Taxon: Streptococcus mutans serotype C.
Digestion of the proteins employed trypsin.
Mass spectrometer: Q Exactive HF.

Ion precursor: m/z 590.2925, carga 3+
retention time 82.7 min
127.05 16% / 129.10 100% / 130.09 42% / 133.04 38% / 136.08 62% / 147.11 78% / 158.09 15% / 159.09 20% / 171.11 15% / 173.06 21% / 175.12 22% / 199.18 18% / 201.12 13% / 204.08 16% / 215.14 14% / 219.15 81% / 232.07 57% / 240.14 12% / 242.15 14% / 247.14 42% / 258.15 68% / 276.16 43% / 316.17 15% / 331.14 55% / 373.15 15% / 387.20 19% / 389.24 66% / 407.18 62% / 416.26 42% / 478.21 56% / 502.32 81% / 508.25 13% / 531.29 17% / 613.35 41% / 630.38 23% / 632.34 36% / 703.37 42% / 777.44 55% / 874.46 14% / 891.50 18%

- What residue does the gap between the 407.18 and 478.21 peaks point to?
  The two peaks differ by 71.03; this matches alanine (A), residue mass 71.04.

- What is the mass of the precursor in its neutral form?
  Take the m/z, subtract 1.00728, multiply what remains by 3, and you get 1767.856 Da.

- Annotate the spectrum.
  129.10	y1-H2O
219.15	a2
502.32	y4
147.11	y1
258.15	y2-H2O
389.24	y3
407.18	b3
232.07	C(+57.02)A internal
478.21	b4
331.14	VC(+57.02)A internal
777.44	y6
276.16	y2
130.09	y1-NH3
247.14	b2
613.35	y5-NH3
133.04	imm C(cam)
630.38	y5
173.06	GD internal
891.50	y7
204.08	C(+57.02)A-CO internal
171.11	AV internal
874.46	y7-NH3
242.15	QI internal

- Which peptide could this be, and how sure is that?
  FVC(+57.02)AVGDENFQILEK
Posterior probability: 99%

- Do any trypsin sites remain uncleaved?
  No.

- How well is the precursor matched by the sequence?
  Theory gives m/z 590.2907; the error is then +3.1 ppm.

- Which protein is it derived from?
  Fructokinase (scrK, Q07211), residues 15 to 29.